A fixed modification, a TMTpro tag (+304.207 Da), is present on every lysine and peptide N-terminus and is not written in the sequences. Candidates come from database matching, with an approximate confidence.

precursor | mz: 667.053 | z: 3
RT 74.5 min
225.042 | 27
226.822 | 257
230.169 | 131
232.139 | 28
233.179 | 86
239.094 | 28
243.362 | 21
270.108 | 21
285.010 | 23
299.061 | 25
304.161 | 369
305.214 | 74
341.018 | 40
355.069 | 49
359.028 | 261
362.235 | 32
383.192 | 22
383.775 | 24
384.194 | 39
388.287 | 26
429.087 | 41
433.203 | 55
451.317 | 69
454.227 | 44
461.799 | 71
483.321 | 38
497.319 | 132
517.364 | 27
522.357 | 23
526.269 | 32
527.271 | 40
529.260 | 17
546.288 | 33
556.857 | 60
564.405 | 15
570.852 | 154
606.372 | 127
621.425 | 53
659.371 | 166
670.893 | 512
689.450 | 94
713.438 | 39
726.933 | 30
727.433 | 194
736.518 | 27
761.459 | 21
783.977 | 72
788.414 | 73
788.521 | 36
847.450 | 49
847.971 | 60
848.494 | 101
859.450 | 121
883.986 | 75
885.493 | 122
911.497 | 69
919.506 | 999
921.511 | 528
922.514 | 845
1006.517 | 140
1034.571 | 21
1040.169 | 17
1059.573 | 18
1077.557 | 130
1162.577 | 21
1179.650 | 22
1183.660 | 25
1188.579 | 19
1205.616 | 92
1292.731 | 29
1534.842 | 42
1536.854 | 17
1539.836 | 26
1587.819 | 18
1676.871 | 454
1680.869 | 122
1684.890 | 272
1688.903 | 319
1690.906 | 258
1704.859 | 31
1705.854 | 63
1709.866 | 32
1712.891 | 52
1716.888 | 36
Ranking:
1) GKQAFAELLEER, 99%
Explained intensity: 29% | Neutral mass: 1998.137 Da | Stretches of unproven order: E11-R12
Annotated peaks: 304.161 y2, 305.214 tag ion, 362.235 b1, 433.203 y3, 461.799 b3^2, 497.319 b4^2, 529.260 y4-NH3, 546.288 y4, 570.852 b5^2, 606.372 b6^2, 659.371 y5, 670.893 b7^2, 727.433 b8^2, 783.977 b9^2, 788.414 y6, 848.494 b10^2, 859.450 y7, 1006.517 y8, 1077.557 y9, 1188.579 y10-NH3, 1205.616 y10

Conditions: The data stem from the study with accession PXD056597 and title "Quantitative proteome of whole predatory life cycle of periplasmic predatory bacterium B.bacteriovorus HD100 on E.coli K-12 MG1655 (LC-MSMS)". The sample originates from Bdellovibrio bacteriovorus HD100. The sample: strain: HD100 and K-12 MG1655; material: cell pellet; genotype: wild type; medium: Ca/HEPES buffer. Proteolytic enzyme: trypsin. Data acquired on Orbitrap Fusion Lumos.